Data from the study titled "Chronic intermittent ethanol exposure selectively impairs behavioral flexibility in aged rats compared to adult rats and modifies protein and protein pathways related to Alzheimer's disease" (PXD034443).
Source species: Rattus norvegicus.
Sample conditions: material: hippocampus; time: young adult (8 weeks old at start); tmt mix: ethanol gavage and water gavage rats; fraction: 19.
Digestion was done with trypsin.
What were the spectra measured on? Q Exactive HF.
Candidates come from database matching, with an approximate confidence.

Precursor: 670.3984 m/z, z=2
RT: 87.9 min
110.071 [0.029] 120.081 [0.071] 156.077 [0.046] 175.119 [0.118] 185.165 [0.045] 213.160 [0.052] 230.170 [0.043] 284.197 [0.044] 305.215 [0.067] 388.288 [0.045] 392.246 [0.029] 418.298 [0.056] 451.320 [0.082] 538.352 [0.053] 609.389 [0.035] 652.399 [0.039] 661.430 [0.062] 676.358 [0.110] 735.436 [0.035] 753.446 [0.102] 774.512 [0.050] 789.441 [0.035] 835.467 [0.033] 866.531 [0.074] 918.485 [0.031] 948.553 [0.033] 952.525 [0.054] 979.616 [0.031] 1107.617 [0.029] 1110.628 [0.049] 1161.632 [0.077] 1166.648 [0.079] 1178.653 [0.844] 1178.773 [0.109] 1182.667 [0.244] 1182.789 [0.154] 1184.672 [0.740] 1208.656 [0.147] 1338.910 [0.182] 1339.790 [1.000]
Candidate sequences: {"[TMTpro]-SLFTLLGER": 0.90}
Mods: a TMTpro tag on the N-terminus
Molecular formula: C55[13C]7H103N13[15N]2O17
Theoretical neutral mass: 1338.7832 Da
Precursor mass error: -0.7 ppm
Matched intensity: 32%
Backbone bonds with an ion: 7 of 8
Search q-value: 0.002
Protein match: Neurobeachin (Nbea, A0A8I6AP41)
Taxon: Rattus norvegicus
Peptide ends: one end was not made by the enzyme
Order not shown by the fragments: G7-E8
Fragment annotation: 120.081 (immonium F), 175.119 (y1), 305.215 (cleaved tag), 392.246 (b1), 652.399 (b3), 735.436 (b4-H2O), 753.446 (b4), 835.467 (y7), 866.531 (b5), 948.553 (y8), 979.616 (b6), 1339.790 (parent)